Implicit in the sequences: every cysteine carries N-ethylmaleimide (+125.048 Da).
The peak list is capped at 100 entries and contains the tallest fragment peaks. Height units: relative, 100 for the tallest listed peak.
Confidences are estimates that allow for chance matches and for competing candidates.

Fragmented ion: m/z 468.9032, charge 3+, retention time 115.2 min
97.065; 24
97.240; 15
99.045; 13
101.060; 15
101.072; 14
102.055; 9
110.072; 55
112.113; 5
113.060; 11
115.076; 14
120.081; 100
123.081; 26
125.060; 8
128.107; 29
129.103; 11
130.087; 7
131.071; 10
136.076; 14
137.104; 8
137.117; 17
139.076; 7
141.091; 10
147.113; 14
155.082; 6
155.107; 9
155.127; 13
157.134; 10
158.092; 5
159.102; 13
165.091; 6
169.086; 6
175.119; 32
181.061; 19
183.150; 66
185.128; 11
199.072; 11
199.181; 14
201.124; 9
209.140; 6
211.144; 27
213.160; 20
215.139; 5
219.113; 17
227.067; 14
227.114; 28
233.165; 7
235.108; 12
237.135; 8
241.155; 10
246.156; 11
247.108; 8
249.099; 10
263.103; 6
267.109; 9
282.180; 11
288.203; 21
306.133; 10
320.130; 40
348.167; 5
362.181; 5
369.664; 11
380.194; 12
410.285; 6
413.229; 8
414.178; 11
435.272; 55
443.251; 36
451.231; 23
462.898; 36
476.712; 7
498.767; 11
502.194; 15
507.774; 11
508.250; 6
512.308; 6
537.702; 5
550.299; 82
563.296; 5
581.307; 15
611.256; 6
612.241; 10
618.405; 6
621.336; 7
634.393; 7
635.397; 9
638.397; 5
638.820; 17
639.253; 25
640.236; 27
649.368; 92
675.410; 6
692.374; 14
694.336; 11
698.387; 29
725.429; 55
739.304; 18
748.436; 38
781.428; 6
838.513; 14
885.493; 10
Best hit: QDFEHVVDFLR
Reliability: 0.99
Close rivals: -
Formula: C64H93N17O19
Theoretical neutral mass: 1403.6834 Da
Mass error: +3.1 ppm
Explained intensity: 51%
Taxon: Drosophila melanogaster
Neutral mass: 1403.688 Da
Residues the ladder does not order: none
Marked peaks: imm F 120.081, y5 649.368, y4 550.299, y3 435.272, imm H 110.072, b5-H2O 2+ 320.130, y6 748.436, p-H2O 3+ 462.898, y7 2+ 443.251, y1 175.119, b5-NH3 640.236, b5-H2O 639.253, int(HVVD) 451.231, y2 288.203, b6-NH3 739.304, y10 2+ 638.820, y9 2+ 581.307, b4-H2O 502.194, a1 101.072, b2-NH3 227.067, int(DF-CO) 235.108, y8-H2O 2+ 498.767, b6-H2O 2+ 369.664, y8 2+ 507.774, int(FEH) 414.178, int(EH-H2O) 249.099, y7 885.493, int(EH) 267.109, imm E 102.055, int(HV) 237.135, b8-H2O 2+ 476.712, int(HV-CO) 209.140, int(DF) 263.103, y1-NH3 158.092

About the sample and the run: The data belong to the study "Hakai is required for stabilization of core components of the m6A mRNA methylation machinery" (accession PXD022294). Material from Drosophila melanogaster was analysed. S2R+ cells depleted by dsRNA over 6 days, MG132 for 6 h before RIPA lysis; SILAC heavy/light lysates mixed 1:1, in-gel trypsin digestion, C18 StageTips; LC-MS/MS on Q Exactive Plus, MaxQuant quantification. Experimental condition: strain: S2R+; material: cells; silac mix: Hakai knockdown (heavy) vs lacZ control knockdown (light), forward. Protease: trypsin. The measurements used Q Exactive Plus as the mass spectrometer and HCD for fragmentation.